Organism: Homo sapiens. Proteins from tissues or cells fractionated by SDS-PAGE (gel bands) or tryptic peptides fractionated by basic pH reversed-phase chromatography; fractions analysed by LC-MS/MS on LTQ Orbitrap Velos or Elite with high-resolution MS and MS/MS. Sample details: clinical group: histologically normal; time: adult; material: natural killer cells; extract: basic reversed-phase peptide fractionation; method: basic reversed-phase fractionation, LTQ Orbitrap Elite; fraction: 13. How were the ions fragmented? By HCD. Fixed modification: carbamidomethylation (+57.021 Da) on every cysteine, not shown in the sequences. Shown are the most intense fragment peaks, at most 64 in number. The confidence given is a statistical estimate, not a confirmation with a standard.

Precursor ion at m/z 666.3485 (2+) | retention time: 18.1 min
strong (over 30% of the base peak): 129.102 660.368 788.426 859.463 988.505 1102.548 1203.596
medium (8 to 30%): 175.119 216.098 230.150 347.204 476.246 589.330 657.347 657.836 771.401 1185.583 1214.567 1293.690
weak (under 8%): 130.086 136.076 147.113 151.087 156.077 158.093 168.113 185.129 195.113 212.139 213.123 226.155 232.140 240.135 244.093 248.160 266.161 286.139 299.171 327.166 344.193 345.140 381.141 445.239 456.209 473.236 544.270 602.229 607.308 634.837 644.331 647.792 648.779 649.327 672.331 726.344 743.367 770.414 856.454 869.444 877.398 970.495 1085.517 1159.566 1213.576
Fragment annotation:
- 175.12: y(1) +R
- 347.20: y(3) +TA
- 476.25: y(4) +E
- 589.33: y(5) +I
- 660.37: y(6) +A
- 788.43: y(7) +Q
- 859.46: y(8) +A
- 988.51: y(9) +E
- 1102.55: y(10) +N
- 1203.60: y(11) +T
- 230.15: b(2) +KT
- 344.19: b(3) +N
- 473.24: b(4) +E
- 544.27: b(5) +A
- 672.33: b(6) +Q
- 743.37: b(7) +A
- 856.45: b(8) +I
- 158.09: y(1)-17
- 770.41: y(7)-18
- 771.40: y(7)-17
- 970.50: y(9)-18
- 1085.52: y(10)-17
- 1185.58: y(11)-18
- 212.14: b(2)-18
- 213.12: b(2)-17
- 327.17: b(3)-17
- 456.21: b(4)-17
- 726.34: b(7)-17
- 445.24: a(4)
- 644.33: a(6)
- 657.35: parent-18^2
- 657.84: parent-17^2
- 185.13: internal AI
- 216.10: internal TN
- 244.09: internal NE
- 345.14: internal TNE
Top hit: KTNEAQAIETAR
Certainty: very high, 99%
Formula: C54H94N18O21
Precursor error: -1.2 ppm
Share of listed intensity explained: 74%
Backbone bonds with an ion: 10 of 11
Residues the ladder does not order: T10-A11